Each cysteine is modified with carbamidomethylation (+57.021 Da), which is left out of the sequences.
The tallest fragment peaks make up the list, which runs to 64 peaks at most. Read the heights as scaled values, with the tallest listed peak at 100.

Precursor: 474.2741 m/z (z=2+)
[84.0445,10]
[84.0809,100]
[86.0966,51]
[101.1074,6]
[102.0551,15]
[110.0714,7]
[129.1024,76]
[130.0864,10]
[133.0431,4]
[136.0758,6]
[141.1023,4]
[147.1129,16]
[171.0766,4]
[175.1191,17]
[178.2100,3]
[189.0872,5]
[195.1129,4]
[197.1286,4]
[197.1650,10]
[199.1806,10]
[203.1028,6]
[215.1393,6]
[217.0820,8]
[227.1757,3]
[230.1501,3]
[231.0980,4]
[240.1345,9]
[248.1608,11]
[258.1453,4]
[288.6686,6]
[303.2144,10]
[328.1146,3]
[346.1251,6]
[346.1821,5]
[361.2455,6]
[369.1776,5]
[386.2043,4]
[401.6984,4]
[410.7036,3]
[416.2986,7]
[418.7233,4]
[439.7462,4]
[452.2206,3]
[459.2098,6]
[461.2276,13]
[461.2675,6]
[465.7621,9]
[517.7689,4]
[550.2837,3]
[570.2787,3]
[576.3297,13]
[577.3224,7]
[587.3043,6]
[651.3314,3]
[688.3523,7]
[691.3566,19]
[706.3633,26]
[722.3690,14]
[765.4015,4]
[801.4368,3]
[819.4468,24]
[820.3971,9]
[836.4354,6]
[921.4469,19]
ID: KIETN(deam)LTK
P(correct): 99%
Monoisotopic mass: 946.5335 Da; Precursor error: +0.1 ppm; Explained intensity: 59%; Bond coverage: 6 of 7; Precursor neutral mass: 946.534 Da
Marked peaks: 84.08 (imm K-NH3) | 129.10 (y1-H2O) | 86.10 (imm L/I) | 706.36 (y6) | 819.45 (y7) | 147.11 (y1) | 102.06 (imm E) | 248.16 (y2) | 130.09 (y1-NH3) | 84.04 (imm E-H2O) | 465.76 (parent-NH3++) | 577.32 (y5) | 688.35 (y6-H2O) | 361.25 (y3) | 587.30 (b5) | 346.13 (ETN(deam) internal) | 101.11 (a1) | 459.21 (IETN(deam) internal) | 328.11 (ETN(deam)-H2O internal) | 801.44 (b7) | 230.15 (y2-H2O) | 570.28 (b5-NH3)

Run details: In terms of species, the sample is from Borreliella burgdorferi. Experimental condition: run type: fraction series; strain: B31-5A4; extract: total proteome, high pH reversed-phase fractionation; fraction: fraction 9.